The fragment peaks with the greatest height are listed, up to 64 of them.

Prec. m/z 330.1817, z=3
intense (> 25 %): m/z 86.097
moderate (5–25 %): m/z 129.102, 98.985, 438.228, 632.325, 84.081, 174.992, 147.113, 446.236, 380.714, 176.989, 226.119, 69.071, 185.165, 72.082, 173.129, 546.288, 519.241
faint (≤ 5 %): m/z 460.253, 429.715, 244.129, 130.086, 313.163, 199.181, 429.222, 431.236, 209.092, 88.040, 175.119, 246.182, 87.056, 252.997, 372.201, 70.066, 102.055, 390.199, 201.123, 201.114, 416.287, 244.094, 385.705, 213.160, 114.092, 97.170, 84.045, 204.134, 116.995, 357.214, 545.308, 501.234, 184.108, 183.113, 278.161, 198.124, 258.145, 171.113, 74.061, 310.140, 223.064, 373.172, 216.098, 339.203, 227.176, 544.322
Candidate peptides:
  IDKLENEK (99%)
PTMs: none
Chemical formula: C42H73N11O16
Calculated mass: 987.5237 Da
Precursor error: -0.4 ppm
Matched intensity: 62%
Bonds covered: 6 of 7
Protein match: Drosophila dodeca-satellite protein 1 (Dp1, Q9U982)
Order not shown by the fragments: N6-E7
Identified fragments:
* 147.113 = y1
* 74.061 = y1^2
* 390.199 = y3
* 519.241 = y4
* 632.325 = y5
* 380.714 = y6^2
* 438.228 = y7^2
* 357.214 = b3
* 129.102 = y1-H2O
* 130.086 = y1-NH3
* 258.145 = y2-H2O
* 373.172 = y3-NH3
* 501.234 = y4-H2O
* 372.201 = y6-NH3^2
* 429.222 = y7-H2O^2
* 429.715 = y7-NH3^2
* 339.203 = b3-H2O
* 201.123 = a2
* 216.098 = internal EN-CO
* 244.094 = internal EN
* 244.129 = internal DK
* 84.045 = imm. E-H2O
* 84.081 = imm. K-NH3
* 86.097 = imm. L/I
* 87.056 = imm. N
* 88.040 = imm. D
* 102.055 = imm. E

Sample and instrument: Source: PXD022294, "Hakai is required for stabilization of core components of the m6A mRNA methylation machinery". The sample derives from Drosophila melanogaster. Recorded for this sample: strain: S2R+; material: cells; genotype: control knockdown (lacZ dsRNA). Peptides were produced with trypsin as the protease. Spectra from Q Exactive Plus, fragmentation method HCD.